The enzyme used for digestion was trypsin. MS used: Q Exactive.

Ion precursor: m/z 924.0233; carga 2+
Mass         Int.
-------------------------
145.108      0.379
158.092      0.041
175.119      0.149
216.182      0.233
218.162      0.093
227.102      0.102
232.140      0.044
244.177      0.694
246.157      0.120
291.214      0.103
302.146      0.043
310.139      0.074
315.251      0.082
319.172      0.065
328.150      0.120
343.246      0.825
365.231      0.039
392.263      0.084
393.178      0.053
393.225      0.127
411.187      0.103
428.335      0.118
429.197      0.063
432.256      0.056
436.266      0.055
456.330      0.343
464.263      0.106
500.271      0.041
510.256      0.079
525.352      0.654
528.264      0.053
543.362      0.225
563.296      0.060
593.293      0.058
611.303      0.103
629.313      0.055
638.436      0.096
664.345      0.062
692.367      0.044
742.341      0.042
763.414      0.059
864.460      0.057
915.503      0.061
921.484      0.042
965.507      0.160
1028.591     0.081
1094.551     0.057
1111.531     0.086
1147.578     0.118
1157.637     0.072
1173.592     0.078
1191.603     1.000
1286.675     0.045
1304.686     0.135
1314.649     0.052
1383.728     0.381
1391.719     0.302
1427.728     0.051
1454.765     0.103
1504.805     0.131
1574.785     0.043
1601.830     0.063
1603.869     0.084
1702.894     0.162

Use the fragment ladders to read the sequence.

Neutral mass 1846.032 Da (precursor m/z 924.0233, 2+).

y series, C-terminal residue first, counted from water plus a proton (19.018):
y1 175.119: +156.101 = R
y2 232.140: +57.021 = G
y3 319.172: +87.032 = S
y4 432.256: +113.084 = L/I
y5 563.296: +131.040 = M
y6 664.345: +101.049 = T
y7 763.414: +99.069 = V
y8 864.460: +101.046 = T
y9 965.507: +101.047 = T
y10 1094.551: +129.044 = E
y11 1191.603: +97.052 = P
y12 1304.686: +113.083 = L/I
y13 1391.719: +87.033 = S
y14 1504.805: +113.086 = L/I
y15 1603.869: +99.064 = V
Gap from the last y ion to MH+: 243.17 = V with the terminal +144.10

From the N-terminus, the b series, with one proton (1.007) as its origin:
b1 244.177: +243.170 = V with the terminal +144.10
b2 343.246: +99.069 = V
b3 456.330: +113.084 = L/I
b4 543.362: +87.032 = S

The matched sequence, (+144.10)-VVISLPETTVTMISGR, has a theoretical mass of 1846.036 Da. The masses do not tell L from I, so that choice is not read from the ladders.

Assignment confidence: 99%
Peak identities: {"intact tag": 145.108, "y1-17": 158.092, "y1": 175.119, "a1": 216.182, "int PE": 227.102, "y2": 232.140, "b1": 244.177, "y3-17": 302.146, "int PET-18": 310.139, "a2": 315.251, "y3": 319.172, "int PET": 328.150, "b2": 343.246, "a3": 428.335, "int PETT": 429.197, "y4": 432.256, "b3": 456.330, "b4-18": 525.352, "int PETTV": 528.264, "b4": 543.362, "y5": 563.296, "int PETTVT": 629.313, "b5-18": 638.436, "y6": 664.345, "y7": 763.414, "y8": 864.460, "parent-17^2": 915.503, "y9": 965.507, "y10": 1094.551, "y11-18": 1173.592, "y11": 1191.603, "y12-18": 1286.675, "y12": 1304.686, "y13": 1391.719, "y14": 1504.805, "y15": 1603.869}